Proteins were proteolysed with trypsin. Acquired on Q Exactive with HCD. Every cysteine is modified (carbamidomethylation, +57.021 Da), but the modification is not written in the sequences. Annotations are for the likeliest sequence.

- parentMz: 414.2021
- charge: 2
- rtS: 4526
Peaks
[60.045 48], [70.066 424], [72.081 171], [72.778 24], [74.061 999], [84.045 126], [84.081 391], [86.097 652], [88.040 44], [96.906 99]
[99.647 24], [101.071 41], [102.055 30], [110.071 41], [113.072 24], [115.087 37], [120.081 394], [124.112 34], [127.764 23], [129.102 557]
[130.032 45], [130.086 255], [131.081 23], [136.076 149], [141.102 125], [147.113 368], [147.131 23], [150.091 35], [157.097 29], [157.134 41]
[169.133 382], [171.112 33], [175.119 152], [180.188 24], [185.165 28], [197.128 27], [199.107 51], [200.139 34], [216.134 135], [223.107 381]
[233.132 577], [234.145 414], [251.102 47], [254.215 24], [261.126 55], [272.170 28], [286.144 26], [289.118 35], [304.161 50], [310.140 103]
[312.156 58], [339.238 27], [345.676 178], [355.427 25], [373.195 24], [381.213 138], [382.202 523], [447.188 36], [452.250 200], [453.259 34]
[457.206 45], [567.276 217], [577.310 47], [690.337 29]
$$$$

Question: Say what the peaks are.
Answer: imm(S) 60.05, imm(K-NH3) 84.08, imm(L/I) 86.10, imm(D) 88.04, imm(F) 120.08, y1-H2O+ 129.10, y1-NH3+ 130.09, y1+ 147.11, b2-CH4SO+ 197.13, y2-H2O+ 216.13, a2+ 233.13, y2+ 234.15, b2+ 261.13, b3-CH4SO+ 312.16, y3+ 381.21, prec-CH4SO++ 382.20, b4+ 447.19, y4+ 452.25, y5+ 567.28

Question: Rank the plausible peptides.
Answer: M[Oxidation]LDAFSK
Certainty: very strong
Competing matches: -

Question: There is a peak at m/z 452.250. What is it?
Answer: The signal at m/z 452.250 is annotated y4+: the last 4 residues (AFSK), charge 1+.